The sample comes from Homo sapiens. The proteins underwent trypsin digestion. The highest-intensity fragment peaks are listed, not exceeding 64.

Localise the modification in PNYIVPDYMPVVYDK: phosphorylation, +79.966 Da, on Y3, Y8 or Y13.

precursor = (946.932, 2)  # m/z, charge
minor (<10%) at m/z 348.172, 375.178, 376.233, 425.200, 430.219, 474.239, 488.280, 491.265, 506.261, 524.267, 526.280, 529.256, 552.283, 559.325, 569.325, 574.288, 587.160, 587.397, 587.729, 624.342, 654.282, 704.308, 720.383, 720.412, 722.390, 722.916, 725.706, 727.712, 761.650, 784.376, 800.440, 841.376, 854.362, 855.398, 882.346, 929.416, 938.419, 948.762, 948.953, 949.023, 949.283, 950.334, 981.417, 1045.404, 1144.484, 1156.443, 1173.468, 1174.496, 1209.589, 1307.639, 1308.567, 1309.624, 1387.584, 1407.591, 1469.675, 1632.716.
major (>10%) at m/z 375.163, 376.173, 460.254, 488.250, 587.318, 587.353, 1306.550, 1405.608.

Take b4 at 488.250, b5 at 587.318 and y10 at 1306.550: this evidence fits Y8 and not Y3. y3 at 425.200, y4 at 524.267 and b9 at 1173.468 will fit Y8 but will not fit Y13. Position of the modification: Y8. Written out: PNYIVPDY(ph)MPVVYDK.

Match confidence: 0.99
Assigned peaks: 375.16 b3, 425.20 y3, 460.25 a4, 488.25 b4, 506.26 y4-18, 524.27 y4, 559.33 a5, 574.29 int PVVYD, 587.32 b5, 720.38 y6, 841.38 y13(2+), 938.42 p-17(2+), 1156.44 b9-17, 1173.47 b9, 1306.55 y10, 1387.58 y11-18, 1405.61 y11